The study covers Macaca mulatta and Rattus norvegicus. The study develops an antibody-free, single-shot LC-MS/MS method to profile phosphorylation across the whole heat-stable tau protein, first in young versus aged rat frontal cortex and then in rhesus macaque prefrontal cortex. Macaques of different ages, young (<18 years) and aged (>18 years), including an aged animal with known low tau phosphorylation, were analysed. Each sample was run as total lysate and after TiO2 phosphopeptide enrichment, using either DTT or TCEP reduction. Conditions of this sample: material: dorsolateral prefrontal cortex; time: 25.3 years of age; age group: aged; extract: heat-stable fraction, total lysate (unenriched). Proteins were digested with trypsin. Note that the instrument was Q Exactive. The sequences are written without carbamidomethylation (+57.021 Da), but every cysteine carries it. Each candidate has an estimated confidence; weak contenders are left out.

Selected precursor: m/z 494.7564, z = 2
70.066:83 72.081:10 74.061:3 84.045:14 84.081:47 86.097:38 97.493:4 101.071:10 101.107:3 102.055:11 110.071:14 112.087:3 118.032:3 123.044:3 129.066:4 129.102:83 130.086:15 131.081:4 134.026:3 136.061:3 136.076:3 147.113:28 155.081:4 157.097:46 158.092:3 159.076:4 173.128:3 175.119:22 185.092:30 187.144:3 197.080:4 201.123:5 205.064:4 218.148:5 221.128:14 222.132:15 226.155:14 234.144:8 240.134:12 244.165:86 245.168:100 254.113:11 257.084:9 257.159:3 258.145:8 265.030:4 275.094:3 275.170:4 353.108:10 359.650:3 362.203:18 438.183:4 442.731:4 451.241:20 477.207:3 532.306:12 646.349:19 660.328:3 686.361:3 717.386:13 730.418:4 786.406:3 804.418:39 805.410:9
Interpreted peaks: 147.113 is y1 +K, 275.170 is y2 +Q, 362.203 is y3 +S, 532.306 is y5 +GL, 646.349 is y6 +N, 717.386 is y7 +A, 804.418 is y8 +S, 451.241 is y9(2+) +P, 185.092 is b2 +SP, 129.102 is y1-18, 130.086 is y1-17, 257.159 is y2-18, 258.145 is y2-17, 786.406 is y8-18, 442.731 is y9-17(2+), 254.113 is b3-18, 157.097 is a2, 70.066 is immonium P, 84.045 is immonium Q-17, 84.081 is immonium K-17, 86.097 is immonium L/I, 101.071 is immonium Q, 101.107 is immonium K
Ranked matches:
#1 SPSANGLSQK - 99%
Modifications: none | Chemical formula: C40H69N13O16 | Calculated monoisotopic mass: 987.4985 Da | Error: -0.3 ppm | Cleavages seen: 8 of 9 | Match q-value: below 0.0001 | Observed mass: 987.498 Da | Order not fixed by the main ion series: G6-L7